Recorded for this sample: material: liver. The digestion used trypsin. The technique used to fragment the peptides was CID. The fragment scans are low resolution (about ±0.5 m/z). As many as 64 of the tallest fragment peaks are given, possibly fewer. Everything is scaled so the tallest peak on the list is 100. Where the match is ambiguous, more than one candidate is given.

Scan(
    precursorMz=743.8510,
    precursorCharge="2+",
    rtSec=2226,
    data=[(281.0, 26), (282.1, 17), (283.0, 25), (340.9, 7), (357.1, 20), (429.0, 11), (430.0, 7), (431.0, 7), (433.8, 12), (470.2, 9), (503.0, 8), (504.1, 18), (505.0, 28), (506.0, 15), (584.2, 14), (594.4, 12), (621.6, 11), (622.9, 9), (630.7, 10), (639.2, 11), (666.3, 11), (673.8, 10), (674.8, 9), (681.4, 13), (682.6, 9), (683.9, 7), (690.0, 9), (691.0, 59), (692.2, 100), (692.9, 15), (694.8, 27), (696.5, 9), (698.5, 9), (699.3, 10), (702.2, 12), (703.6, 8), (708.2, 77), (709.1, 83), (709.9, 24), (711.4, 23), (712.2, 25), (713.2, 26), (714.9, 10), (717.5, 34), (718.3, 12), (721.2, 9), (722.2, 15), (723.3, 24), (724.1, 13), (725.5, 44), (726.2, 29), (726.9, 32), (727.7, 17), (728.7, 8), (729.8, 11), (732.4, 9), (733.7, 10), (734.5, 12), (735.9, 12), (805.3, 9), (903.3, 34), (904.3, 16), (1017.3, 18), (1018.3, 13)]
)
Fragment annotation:
691.0 → y5
903.3 → y7
1017.3 → y8
357.1 → b3
470.2 → b4
584.2 → b5
681.4 → b6
431.0 → y3-NH3
904.3 → y7 13C
1018.3 → y8 13C
ID: (cam)-VAELNPDENC(cam)IR
Conf.: about even
Measured neutral mass: 1485.687 Da